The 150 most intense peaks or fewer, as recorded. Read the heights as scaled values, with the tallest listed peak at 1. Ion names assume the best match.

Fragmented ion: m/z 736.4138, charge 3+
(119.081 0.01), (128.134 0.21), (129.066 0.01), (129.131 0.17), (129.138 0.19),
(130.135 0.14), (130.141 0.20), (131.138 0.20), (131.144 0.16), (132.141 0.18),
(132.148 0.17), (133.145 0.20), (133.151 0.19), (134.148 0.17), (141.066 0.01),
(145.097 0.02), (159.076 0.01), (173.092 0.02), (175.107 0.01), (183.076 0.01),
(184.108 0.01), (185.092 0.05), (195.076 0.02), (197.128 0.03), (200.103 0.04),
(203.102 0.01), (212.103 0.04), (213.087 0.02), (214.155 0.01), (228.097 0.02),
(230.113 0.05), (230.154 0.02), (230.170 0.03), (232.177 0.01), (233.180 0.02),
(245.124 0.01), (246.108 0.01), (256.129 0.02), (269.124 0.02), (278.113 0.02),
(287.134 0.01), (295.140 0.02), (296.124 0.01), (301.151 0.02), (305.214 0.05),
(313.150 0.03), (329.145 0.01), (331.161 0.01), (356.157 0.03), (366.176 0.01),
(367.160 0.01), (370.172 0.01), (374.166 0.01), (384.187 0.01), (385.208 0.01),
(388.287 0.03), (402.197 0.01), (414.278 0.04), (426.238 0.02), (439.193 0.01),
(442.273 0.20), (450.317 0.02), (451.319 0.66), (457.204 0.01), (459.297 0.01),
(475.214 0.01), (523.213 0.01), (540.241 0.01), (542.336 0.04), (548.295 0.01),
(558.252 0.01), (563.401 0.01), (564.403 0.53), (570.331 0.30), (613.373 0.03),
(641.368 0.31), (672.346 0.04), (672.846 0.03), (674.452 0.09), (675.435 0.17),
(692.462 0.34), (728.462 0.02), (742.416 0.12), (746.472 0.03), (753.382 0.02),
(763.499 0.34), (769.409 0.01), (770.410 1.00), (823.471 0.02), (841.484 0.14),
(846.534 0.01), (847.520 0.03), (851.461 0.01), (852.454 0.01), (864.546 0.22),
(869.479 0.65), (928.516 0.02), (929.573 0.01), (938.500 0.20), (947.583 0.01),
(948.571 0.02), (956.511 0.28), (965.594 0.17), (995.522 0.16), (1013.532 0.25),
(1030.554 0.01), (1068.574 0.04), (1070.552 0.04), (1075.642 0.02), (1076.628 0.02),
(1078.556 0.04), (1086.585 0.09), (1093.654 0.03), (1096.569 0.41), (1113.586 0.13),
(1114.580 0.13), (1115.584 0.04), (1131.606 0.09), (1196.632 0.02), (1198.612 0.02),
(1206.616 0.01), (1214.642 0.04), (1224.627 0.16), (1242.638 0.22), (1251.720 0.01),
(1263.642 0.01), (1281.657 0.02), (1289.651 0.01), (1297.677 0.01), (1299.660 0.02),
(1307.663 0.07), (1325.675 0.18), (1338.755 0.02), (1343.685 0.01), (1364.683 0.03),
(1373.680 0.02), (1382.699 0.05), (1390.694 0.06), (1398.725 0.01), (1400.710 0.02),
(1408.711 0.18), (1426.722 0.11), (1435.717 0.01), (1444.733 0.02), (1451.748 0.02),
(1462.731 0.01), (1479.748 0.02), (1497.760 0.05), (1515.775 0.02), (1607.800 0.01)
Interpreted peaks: b4 (770.410), y1 (451.319), b5 (869.479), y2 (564.403), b8-H2O (1096.569), y3 (692.462), y4 (763.499), b3 (641.368), b2 (570.331), b6 (956.511), b7 (1013.532), y5 (864.546), b9 (1242.638), tag reporter (128.134), tag reporter (131.138), tag reporter (133.145), tag reporter (130.141), b6-H2O (938.500), b1 (442.273), tag reporter (129.138), tag reporter (133.151), tag reporter (132.141), b10-H2O (1325.675), tag reporter (132.148), tag reporter (129.131), y6 (965.594), tag reporter (134.148), y3-NH3 (675.435), tag reporter (131.144), b9-H2O (1224.627), b7-H2O (995.522), tag reporter (130.135), a5 (841.484), b8 (1114.580), a4 (742.416), b11-H2O (1426.722), a8 (1086.585), y3-H2O (674.452), internal-TT-H2O (185.092), b12-H2O (1497.760), internal-TQ (230.113), cleaved tag (305.214), internal-TQ-H2O (212.103), internal-QA (200.103), b10++ (672.346), b8 M+1 (1115.584), a9 (1214.642), a1 (414.278), a2 (542.336), y4-NH3 (746.472), a3 (613.373), y7 (1093.654), internal-TQT-H2O (313.150), y5-NH3 (847.520), b10++ M+1 (672.846), b4-NH3 (753.382), internal-GTQ-H2O (269.124), b11 (1444.733), y6-NH3 (948.571), y7-NH3 (1076.628), internal-SGT-H2O (228.097), a6 (928.516), internal-TA (173.092), internal-TAQ (301.151), y10 (1338.755), b12 (1515.775), b5-H2O++ (426.238), y7-H2O (1075.642), internal-TA-CO (145.097), internal-GT (159.076), internal-TT (203.102), internal-QTTA (402.197), internal-SGTQ (374.166), internal-GT-H2O (141.066), internal-GTQ (287.134), internal-SGT (246.108), internal-QAE (329.145), y9 (1251.720), internal-TQT (331.161), b5-NH3 (852.454), b10 (1343.685), internal-TT-CO (175.107), b5-H2O (851.461), y5-H2O (846.534), y6-H2O (947.583)
Top candidate: (+304.21)-HQAEVSGTQTTAQLK(+304.21) - confident
PTMs: a TMTpro tag on the N-terminus and a TMTpro tag on K15
Elemental formula: C82[13C]14H161N23[15N]4O31
Calculated mass: 2206.2203 Da
Mass error: -0.3 ppm
Bond coverage: 14 of 14
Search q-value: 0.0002
Order not fixed by the main ion series: none

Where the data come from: Sample source (organism): Rattus norvegicus. Experimental condition: material: hippocampus; time: aged (70 weeks old at start); tmt mix: ethanol gavage and water gavage rats; fraction: 23. Proteolysis was carried out with trypsin. Analysis was carried out on Q Exactive HF.